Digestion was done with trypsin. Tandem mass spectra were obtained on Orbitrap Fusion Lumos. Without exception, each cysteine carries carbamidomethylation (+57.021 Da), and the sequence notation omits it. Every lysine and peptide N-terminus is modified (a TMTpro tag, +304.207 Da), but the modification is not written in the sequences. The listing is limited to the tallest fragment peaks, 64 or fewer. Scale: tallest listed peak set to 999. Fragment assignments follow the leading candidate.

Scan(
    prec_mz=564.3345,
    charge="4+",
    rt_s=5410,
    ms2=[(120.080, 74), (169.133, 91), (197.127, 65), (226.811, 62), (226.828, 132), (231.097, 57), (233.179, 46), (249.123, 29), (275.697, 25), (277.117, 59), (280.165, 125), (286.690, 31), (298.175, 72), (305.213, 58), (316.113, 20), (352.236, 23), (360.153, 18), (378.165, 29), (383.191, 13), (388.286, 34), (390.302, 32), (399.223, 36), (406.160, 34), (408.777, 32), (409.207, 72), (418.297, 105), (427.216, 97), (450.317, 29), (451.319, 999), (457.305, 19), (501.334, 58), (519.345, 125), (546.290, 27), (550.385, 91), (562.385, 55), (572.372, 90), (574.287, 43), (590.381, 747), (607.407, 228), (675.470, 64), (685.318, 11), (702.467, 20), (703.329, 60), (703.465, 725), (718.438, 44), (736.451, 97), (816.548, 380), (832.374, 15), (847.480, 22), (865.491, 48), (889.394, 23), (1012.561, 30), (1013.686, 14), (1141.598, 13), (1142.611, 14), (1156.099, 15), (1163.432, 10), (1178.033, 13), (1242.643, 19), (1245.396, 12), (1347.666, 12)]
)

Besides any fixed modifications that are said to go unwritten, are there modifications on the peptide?
No reportable modification.

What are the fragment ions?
[(451.319, "y1"), (550.385, "y2"), (275.697, "y2++"), (607.407, "y3"), (736.451, "y4"), (865.491, "y5"), (1012.561, "y6"), (1141.598, "y7"), (1242.643, "y8"), (418.297, "b1"), (519.345, "b2"), (590.381, "b3"), (703.465, "b4"), (816.548, "b5"), (718.438, "y4-H2O"), (847.480, "y5-H2O"), (501.334, "b2-H2O"), (572.372, "b3-H2O"), (390.302, "a1"), (562.385, "a3"), (675.470, "a4"), (169.133, "PV-CO internal"), (197.127, "PV internal"), (231.097, "TE internal"), (249.123, "EF-CO internal"), (277.117, "EF internal"), (280.165, "PVT-H2O internal"), (298.175, "PVT internal"), (316.113, "EEG internal"), (360.153, "TEF-H2O internal"), (378.165, "TEF internal"), (406.160, "EFE internal"), (427.216, "PVTE internal"), (574.287, "PVTEF internal"), (703.329, "PVTEFE internal"), (120.080, "F immonium"), (305.213, "tag ion"), (1142.611, "y7 M+1")]

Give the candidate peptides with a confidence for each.
ITAILPVTEFEEGVK
Assignment confidence: 99%

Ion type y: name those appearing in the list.
y1, y2, y3, y4, y5, y6, y7 and y8.

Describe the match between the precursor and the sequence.
From the calculated m/z, 564.3352, an error of -1.3 ppm follows.

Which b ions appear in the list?
b1, b2, b3, b4 and b5.